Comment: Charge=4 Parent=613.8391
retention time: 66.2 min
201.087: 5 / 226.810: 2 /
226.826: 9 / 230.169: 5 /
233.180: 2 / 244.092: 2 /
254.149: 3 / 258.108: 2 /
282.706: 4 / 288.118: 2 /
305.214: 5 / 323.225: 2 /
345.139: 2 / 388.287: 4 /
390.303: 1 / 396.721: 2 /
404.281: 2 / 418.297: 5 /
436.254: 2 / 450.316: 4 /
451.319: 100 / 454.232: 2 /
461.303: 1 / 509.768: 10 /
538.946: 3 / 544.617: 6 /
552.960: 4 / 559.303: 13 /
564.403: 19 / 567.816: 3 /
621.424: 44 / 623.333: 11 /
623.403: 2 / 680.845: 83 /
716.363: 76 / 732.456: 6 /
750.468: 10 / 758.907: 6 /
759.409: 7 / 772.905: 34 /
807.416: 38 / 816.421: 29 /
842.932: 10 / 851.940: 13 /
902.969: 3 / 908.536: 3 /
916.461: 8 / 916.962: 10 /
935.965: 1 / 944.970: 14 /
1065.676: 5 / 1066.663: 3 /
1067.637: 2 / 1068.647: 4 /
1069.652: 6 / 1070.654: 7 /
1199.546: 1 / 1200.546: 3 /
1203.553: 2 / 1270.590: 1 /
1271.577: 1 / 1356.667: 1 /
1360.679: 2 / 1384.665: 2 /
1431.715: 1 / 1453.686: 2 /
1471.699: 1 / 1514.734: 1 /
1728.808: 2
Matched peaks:
ion	m/z
y1 +K(+304.21)	451.319
y2 +L	564.403
y2++	282.706
y3 +G	621.424
y4 +E	750.468
y6 +SA	908.536
b1 +(+304.21)-M	436.254
b4++ +AER	396.721
b6++ +PE	509.768
b7++ +V	559.303
b8++ +Q	623.333
b9 +D	1360.679
b9++	680.845
b10 +A	1431.715
b10++	716.363
b11++ +L	772.905
b12++ +S	816.421
b13++ +A	851.940
b14++ +E	916.461
b15++ +G	944.970
y4-H2O	732.456
b12-H2O++	807.416
b13-H2O++	842.932
b15-H2O++	935.965
AE internal	201.087
QD internal	244.092
AEG internal	258.108
SAE internal	288.118
SAEG internal	345.139
PEVQ internal	454.232
cleaved tag	305.214
b14++ 13C	916.962
Interpretation: (+304.21)-MAERPEVQDALSAEGLK(+304.21)
Assignment confidence: 0.99
PTMs: a TMTpro tag on the N-terminus and a TMTpro tag on K17; Chemical formula: C93[13C]14H180N24[15N]4O34S; Calculated mass: 2451.3289 Da; Cleavages seen: 13 of 16

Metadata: The peptides result from digestion with trypsin. MS/MS acquired on Orbitrap Fusion Lumos.